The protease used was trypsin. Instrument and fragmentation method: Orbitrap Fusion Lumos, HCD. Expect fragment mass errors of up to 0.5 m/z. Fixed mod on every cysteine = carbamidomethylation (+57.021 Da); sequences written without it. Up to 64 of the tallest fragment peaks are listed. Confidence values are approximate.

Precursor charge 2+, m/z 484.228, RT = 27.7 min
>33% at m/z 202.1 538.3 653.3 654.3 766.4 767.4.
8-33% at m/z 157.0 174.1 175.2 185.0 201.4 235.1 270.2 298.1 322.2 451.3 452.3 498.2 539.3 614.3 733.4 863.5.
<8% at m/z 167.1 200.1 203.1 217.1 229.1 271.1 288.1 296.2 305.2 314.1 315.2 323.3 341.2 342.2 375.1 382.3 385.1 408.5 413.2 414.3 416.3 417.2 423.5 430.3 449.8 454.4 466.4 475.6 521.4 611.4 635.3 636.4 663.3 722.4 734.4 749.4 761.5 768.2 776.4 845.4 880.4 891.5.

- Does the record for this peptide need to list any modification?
  None.

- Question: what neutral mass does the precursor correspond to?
  Result 966.441 Da; calc: (m/z − 1.00728) × 2.

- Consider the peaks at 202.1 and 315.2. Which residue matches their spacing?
  The gap is 113.1, which matches leucine or isoleucine (L/I), residue mass 113.1.

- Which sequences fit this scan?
  SNLDSEFR - 99%

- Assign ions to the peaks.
  174.1 a2, 175.2 y1, 185.0 b2-NH3, 202.1 b2, 298.1 b3-NH3, 305.2 y2-NH3, 315.2 b3, 322.2 y2, 413.2 b4-NH3, 430.3 b4, 451.3 y3, 538.3 y4, 539.3 y4 isotope, 635.3 y5-H2O, 636.4 y5-NH3, 653.3 y5, 654.3 y5 isotope, 749.4 y6-NH3, 766.4 y6, 767.4 y6 isotope, 776.4 b7-NH3, 863.5 y7-NH3, 880.4 y7

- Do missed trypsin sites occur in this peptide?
  There are none.

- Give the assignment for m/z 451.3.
  The ion at m/z 451.3 is y3, corresponding to the last 3 residues (EFR), charge 1+.

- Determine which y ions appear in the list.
  y1, y2, y3, y4, y5, y6 and y7.

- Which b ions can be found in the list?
  b2, b3 and b4.